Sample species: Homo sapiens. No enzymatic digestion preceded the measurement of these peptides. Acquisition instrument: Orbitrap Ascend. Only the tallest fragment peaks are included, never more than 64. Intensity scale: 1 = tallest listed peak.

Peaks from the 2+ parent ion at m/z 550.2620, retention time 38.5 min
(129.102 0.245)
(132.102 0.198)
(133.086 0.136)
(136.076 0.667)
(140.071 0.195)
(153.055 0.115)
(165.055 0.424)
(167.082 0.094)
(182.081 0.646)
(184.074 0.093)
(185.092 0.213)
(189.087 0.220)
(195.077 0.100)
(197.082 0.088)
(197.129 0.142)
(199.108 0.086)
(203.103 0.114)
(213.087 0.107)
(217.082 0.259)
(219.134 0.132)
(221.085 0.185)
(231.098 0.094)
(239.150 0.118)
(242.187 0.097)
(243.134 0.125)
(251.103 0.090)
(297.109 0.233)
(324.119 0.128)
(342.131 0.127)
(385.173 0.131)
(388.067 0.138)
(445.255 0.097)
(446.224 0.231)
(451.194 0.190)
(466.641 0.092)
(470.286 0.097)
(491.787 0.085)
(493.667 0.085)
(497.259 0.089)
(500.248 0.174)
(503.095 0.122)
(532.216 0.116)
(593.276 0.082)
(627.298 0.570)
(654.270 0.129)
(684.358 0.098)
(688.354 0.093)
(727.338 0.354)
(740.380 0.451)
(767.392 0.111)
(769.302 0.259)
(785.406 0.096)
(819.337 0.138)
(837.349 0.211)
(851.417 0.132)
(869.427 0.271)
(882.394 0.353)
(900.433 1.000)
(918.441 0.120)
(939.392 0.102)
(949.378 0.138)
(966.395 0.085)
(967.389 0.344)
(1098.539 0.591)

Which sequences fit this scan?
1. ETELKTTDY, probability 0.99

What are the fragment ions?
- 900.43: b8-H2O
- 136.08: Imm-Y
- 182.08: y1
- 627.30: y5
- 740.38: y6
- 869.43: y7
- 297.11: y2
- 446.22: internal KTTD
- 851.42: y7-H2O
- 342.13: b3-H2O
- 918.44: b8
- 203.10: a2
- 213.09: b2-H2O
- 684.36: b6-H2O
- 785.41: b7-H2O
- 231.10: b2

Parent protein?
Versican core protein (VCAN, P13611), residues 2147 to 2155.